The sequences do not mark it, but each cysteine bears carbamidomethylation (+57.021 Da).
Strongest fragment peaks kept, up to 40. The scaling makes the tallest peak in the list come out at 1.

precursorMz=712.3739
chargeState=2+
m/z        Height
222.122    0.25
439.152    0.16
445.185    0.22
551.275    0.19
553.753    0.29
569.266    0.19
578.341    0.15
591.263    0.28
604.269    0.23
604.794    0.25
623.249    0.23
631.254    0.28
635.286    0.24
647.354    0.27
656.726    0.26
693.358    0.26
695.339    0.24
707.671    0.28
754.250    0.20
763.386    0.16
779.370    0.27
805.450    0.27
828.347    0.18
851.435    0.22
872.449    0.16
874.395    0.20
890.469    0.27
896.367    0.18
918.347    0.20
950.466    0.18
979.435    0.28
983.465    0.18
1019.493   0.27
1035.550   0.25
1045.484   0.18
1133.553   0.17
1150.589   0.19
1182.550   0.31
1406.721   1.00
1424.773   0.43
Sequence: KLYESALTENQK
Assignment confidence: probable, 90%
Modifications: none; Theoretical neutral mass: 1422.7355 Da; Share of listed intensity explained: 15%; Bond coverage: 5 of 11; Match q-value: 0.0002; Source protein: Protein phosphatase 1 regulatory subunit 12B (Ppp1r12b, Q8BG95); Residues: 878-889; Species: Mus musculus; Precursor neutral mass: 1422.733 Da
Annotated peaks:
890.469	y8
1019.493	y9 +E
1182.550	y10 +Y
805.450	b7
1035.550	b9 +TE
872.449	y8-H2O

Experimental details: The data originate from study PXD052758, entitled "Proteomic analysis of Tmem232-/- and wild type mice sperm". organism=Mus musculus. The sample: material: sperm from caudal epididymis; time: 8 weeks old; multiplexed genotypes: Tmem232 knockout and wild type. The digest was prepared with trypsin. Measurements were performed with timsTOF Pro as the instrument. Note that fragments of known charge are reported as if singly charged.